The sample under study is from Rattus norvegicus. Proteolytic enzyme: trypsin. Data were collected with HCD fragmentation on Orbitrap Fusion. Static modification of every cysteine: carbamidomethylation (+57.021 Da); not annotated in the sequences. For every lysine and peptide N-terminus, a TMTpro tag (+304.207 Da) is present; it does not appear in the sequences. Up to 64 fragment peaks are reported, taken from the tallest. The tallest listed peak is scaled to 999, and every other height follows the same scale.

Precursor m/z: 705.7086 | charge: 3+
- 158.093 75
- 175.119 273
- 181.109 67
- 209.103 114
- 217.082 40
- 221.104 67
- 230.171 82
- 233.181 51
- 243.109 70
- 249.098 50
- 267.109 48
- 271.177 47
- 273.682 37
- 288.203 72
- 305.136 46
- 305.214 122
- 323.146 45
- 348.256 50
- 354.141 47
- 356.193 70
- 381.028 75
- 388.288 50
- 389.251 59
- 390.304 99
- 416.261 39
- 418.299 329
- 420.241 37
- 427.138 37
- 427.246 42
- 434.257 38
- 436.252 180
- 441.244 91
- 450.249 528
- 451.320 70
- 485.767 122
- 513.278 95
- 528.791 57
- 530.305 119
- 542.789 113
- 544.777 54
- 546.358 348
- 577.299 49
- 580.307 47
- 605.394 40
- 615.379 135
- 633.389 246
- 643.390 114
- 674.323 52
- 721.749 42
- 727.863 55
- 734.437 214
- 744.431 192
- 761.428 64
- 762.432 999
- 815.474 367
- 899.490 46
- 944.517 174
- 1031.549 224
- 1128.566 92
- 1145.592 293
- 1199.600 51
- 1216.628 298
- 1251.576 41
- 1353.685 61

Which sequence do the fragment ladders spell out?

The neutral mass of the precursor (m/z 705.7086, 3+) is 2114.104 Da.

y ions read from the C-terminal end; the starting point is water plus a proton (19.018):
y1 175.119: +156.101 = R
y2 288.203: +113.084 = L/I
y3 416.261: +128.058 = Q
y4 530.305: +114.044 = N
y5 643.390: +113.085 = L/I
y6 744.431: +101.041 = T
y7 815.474: +71.043 = A
y8 944.517: +129.043 = E
y9 1031.549: +87.032 = S
y10 1145.592: +114.043 = N
y11 1216.628: +71.036 = A
y12 1353.685: +137.057 = H
MH+ - last y ion: 761.43 = an unassigned stretch

Take a proton (1.007) as the start and read the b series from the N-terminus:
b1 418.299: +417.292 = L/I with the terminal +304.21
b2 546.358: +128.059 = Q
b3 633.389: +87.031 = S
b4 762.432: +129.043 = E
b5 899.490: +137.058 = H

LQSEHANSEATINQLR matches; calculated mass 2114.104 Da. Telling L from I takes more than these masses.

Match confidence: very high
What each peak is: 762.432 = b4, 450.249 = b5 2+, 815.474 = y7, 546.358 = b2, 418.299 = b1, 1216.628 = y11, 1145.592 = y10, 175.119 = y1, 633.389 = b3, 1031.549 = y9, 734.437 = a4, 744.431 = y6, 944.517 = y8, 615.379 = b3-H2O, 485.767 = b6 2+, 305.214 = tag ion, 530.305 = y4, 209.103 = internal-HA, 643.390 = y5, 542.789 = b7 2+, 390.304 = a1, 513.278 = y4-NH3, 1128.566 = y10-NH3, 441.244 = b5-H2O 2+, 158.093 = y1-NH3, 288.203 = y2, 356.193 = internal-INQ, 243.109 = internal-NQ, 181.109 = internal-HA-CO, 1353.685 = y12, 727.863 = b11-H2O 2+, 1199.600 = y11-NH3, 249.098 = internal-EH-H2O, 577.299 = b8-H2O 2+, 267.109 = internal-EH, 354.141 = internal-SEH, 271.177 = y2-NH3, 899.490 = b5, 323.146 = internal-HAN, 605.394 = a3, 217.082 = internal-SE, 416.261 = y3